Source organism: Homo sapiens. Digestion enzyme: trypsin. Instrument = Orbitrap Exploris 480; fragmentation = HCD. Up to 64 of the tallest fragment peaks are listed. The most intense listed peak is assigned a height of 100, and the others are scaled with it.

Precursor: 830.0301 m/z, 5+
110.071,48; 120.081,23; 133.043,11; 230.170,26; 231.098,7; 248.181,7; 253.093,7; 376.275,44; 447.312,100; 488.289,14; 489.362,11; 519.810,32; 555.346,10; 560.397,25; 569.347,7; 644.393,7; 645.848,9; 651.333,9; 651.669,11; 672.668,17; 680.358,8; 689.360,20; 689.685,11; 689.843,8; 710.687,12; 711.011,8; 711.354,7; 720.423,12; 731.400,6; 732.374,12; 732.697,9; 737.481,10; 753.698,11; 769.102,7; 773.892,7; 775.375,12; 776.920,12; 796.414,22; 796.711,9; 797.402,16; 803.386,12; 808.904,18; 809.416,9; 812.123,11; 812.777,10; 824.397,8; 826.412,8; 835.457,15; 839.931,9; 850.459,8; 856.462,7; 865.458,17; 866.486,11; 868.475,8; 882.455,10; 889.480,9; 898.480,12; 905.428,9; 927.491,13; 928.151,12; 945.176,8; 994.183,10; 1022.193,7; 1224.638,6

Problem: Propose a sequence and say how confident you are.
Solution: [+229.1629]-LK[+229.1629]C[+57.0215]DEWSVN[+0.9840]SVGK[+229.1629]IEC[+57.0215]VSAETTEDC[+57.0215]IAK[+229.1629] (0.95)

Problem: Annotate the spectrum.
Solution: 133.043 [immonium C(cam)] | 230.170 [intact tag] | 231.098 [int. ET] | 376.275 [y1] | 447.312 [y2] | 488.289 [b4^2] | 560.397 [y3] | 645.848 [b6^2] | 680.358 [b7-H2O^2] | 689.360 [b7^2] | 720.423 [y4] | 731.400 [b13^3] | 769.102 [b14^3] | 796.414 [b9^2] | 812.123 [b15^3] | 835.457 [y5] | 839.931 [b10^2] | 865.458 [b16^3] | 898.480 [b17^3] | 927.491 [b18^3] | 994.183 [b20^3]

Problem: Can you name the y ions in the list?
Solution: y1, y2, y3, y4 and y5.

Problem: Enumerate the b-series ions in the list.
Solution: b4, b6, b7, b9, b10, b13, b14, b15, b16, b17, b18 and b20.

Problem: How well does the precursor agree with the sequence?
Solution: A theoretical m/z of 830.0301 puts the error at 0.0 ppm.